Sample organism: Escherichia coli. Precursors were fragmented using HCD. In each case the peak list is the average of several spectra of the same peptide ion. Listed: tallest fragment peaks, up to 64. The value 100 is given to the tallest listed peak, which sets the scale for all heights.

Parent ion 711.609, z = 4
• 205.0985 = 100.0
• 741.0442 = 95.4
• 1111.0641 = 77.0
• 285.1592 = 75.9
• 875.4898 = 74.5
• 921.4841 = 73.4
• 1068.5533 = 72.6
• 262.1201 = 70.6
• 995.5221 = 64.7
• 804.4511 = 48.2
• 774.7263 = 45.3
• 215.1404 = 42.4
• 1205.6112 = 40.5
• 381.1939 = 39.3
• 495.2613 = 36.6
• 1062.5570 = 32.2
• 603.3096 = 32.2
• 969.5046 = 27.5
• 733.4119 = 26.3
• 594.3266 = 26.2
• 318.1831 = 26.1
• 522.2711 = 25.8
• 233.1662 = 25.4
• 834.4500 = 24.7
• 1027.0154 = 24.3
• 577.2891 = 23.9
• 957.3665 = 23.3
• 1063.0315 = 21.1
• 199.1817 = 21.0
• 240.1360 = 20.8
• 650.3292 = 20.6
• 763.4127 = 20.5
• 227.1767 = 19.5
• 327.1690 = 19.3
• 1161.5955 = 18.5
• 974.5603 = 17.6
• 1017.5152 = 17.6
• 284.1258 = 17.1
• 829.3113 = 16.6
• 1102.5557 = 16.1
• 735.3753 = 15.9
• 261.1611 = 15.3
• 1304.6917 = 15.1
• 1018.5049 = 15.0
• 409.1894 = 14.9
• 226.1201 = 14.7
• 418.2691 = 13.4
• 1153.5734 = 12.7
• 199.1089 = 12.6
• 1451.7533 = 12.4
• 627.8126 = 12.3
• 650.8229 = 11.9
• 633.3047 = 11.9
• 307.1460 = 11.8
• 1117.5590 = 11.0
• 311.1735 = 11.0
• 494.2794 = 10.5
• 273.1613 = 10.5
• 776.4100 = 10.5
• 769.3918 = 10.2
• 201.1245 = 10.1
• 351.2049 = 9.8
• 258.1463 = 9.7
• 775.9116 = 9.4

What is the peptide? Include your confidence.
{"GFGFITPADGSKDVFVHFSAIQGNGFK": "99%"}

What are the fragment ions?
{"int TP": 199.1089, "b_2": 205.0985, "int IT": 215.1404, "int FI-CO": 233.1662, "int FI": 261.1611, "b_3": 262.1201, "int GSK": 273.1613, "int PAD": 284.1258, "int GFI": 318.1831, "y_3": 351.2049, "a_4": 381.1939, "b_4": 409.1894, "a_5": 494.2794, "b_5": 522.2711, "y_11++": 603.3096, "y_6-NH3": 633.3047, "y_6": 650.3292, "y_21+++": 741.0442, "y_7": 763.4127, "b_22+++": 774.7263, "y_14++": 775.9116, "y_14++ 13C": 776.4100, "y_8": 834.4500, "y_9": 921.4841, "y_18++": 969.5046, "y_19-NH3++": 1018.5049, "y_19++": 1027.0154, "y_10": 1068.5533, "y_21-NH3++": 1102.5557, "y_21++": 1111.0641, "b_22++": 1161.5955, "y_11": 1205.6112, "y_12": 1304.6917, "y_13": 1451.7533}

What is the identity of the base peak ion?
The peak at m/z 205.0985 comes from b_2, that is, the first 2 residues (GF), charge 1+.

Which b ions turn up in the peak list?
b2, b3, b4, b5 and b22.